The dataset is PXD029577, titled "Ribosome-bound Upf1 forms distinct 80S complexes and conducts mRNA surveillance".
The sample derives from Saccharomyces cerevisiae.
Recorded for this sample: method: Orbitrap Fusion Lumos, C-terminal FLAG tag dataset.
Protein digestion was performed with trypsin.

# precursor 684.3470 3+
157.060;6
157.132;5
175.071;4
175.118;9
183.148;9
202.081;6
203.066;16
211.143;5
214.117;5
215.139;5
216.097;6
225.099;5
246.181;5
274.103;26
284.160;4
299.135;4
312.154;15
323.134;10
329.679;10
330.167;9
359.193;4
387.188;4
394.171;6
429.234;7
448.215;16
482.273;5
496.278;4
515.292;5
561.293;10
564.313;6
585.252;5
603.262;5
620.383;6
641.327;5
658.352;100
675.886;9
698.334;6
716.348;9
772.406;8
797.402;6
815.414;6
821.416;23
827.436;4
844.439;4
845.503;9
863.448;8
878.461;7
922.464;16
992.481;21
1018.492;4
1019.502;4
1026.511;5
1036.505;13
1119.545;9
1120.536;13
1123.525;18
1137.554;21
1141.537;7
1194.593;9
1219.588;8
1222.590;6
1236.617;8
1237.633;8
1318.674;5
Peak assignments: y6 658.35 | b3 274.10 | y7 821.42 | y10 1137.55 | y4 448.22 | y8 922.46 | b2 203.07 | int(IDT-H2O) 312.15 | y10-NH3 1120.54 | y9 1036.51 | y5 561.29 | y6++ 329.68 | y10-H2O 1119.55 | y1 175.12 | int(IDT) 330.17 | int(PI-CO) 183.15 | b7 716.35 | y11-NH3 1219.59 | y11 1236.62 | int(DTIV) 429.23 | y4-NH3++ 216.10 | b7-H2O 698.33 | b8 815.41 | b8-H2O 797.40 | int(TI) 215.14 | b6-H2O 585.25 | y12-NH3 1318.67 | b6 603.26 | int(PI) 211.14 | y6-NH3 641.33 | y9-H2O isotope 1019.50 | a2 175.07 | y9-H2O 1018.49 | a4 359.19 | b4 387.19
Putative peptide: SDAIDTIVVTNTYPISGER (99%)
Mods: none | Error: -1.3 ppm | Intensity explained: 68% | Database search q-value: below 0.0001 | From protein: Ribose-phosphate pyrophosphokinase 1 (PRS1, P32895) | Protein's organism: Saccharomyces cerevisiae | Observed mass: 2050.019 Da
Likely also present: RPLDYFAEMVK/2 at m/z 684.85, with y2 246.18 | b4 482.27 | b8 992.48 | b9 1123.53 | b10 1222.59